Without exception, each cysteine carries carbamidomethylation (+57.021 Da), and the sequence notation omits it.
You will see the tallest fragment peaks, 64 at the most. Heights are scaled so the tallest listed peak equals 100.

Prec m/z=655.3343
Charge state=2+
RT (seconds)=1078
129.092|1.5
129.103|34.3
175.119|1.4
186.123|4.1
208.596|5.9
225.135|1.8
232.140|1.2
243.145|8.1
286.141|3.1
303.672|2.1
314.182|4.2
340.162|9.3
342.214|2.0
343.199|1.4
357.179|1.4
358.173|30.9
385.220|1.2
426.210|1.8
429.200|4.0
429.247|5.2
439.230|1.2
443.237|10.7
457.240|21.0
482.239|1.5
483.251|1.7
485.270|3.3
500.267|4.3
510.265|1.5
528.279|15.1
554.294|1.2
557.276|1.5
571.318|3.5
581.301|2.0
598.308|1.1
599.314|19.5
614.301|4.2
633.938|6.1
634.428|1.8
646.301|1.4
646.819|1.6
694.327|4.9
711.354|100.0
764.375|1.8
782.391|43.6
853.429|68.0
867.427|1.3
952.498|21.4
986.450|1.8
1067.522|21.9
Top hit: GGKDVAAPGNPNGR
Conf.: 0.99
Elemental formula: C53H88N20O19
Calculated mass: 1308.6535 Da
Error: +0.4 ppm
Intensity explained: 84%
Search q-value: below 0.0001
Neutral mass: 1308.654 Da
Matched peaks:
- y7, 711.354
- y9, 853.429
- y8, 782.391
- b4, 358.173
- y11, 1067.522
- y10, 952.498
- b5, 457.240
- b7, 599.314
- b6, 528.279
- y4, 443.237
- b4-H2O, 340.162
- b3, 243.145
- a5, 429.247
- y7-NH3, 694.327
- y6, 614.301
- internal GK, 186.123
- a7, 571.318
- internal DVA, 286.141
- b7-H2O, 581.301
- y4-NH3, 426.210
- b3-H2O, 225.135
- precursor-NH3 2+, 646.819
- y5, 557.276
- b6-H2O, 510.265
- y1, 175.119
- internal DVAA, 357.179
- internal KDV, 343.199
- b10, 867.427
- y2, 232.140
- b5-H2O, 439.230
- y12 2+, 598.308

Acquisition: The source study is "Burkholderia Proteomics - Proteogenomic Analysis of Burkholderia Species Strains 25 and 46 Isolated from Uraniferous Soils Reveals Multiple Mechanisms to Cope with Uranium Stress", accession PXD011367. The origin of the sample is Burkholderia sp. H5.7(2011). Conditions of this sample: strain: SRS-46; genome: SAMN08567954; material: cells; treatment: untreated (no uranium); dose: 0 µM uranium; time: 1 day; medium: 4 M medium with 0.04% yeast extract. Digestion: trypsin. Analysis was carried out on Q Exactive.